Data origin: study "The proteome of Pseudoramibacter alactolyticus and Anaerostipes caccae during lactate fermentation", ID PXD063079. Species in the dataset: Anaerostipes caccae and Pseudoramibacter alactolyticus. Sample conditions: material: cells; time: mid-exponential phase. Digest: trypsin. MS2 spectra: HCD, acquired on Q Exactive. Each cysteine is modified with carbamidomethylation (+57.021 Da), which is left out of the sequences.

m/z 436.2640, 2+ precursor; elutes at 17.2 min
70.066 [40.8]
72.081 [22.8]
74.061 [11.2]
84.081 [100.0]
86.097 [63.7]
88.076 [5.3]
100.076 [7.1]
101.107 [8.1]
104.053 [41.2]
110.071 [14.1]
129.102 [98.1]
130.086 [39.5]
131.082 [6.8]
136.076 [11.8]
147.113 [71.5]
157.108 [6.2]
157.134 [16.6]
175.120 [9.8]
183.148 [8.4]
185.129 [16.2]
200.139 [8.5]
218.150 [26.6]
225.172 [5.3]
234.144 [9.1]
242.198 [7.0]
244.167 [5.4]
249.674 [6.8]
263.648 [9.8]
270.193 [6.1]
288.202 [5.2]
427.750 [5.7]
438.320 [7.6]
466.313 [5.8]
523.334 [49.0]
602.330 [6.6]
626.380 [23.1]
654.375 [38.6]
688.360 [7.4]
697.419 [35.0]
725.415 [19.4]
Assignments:
immonium K-NH3 84.081
y(1)-H2O 129.102
y(1) 147.113
immonium L/I 86.097
b(5) 523.334
immonium M 104.053
immonium P 70.066
y(1)-NH3 130.086
b(6) 654.375
a(7) 697.419
y(2) 218.150
a(6) 626.380
immonium V 72.081
b(7) 725.415
y(2)-H2O 200.139
immonium K 101.107
a(4) 438.320
a(2) 242.198
y(6) 602.330
b(2) 270.193
b(4) 466.313
precursor-NH3 2+ 427.750
Possible sequences: {"RIPVGMAK": "99%"}
Formula: C38H70N12O9S | Precursor error: +2.9 ppm | Explained intensity: 82% | From protein: short-chain-enoyl-CoA hydratase (crt, E6MHW1) | Observed mass: 870.513 Da | Residues whose order the peaks leave open: R1-I2, P3-V4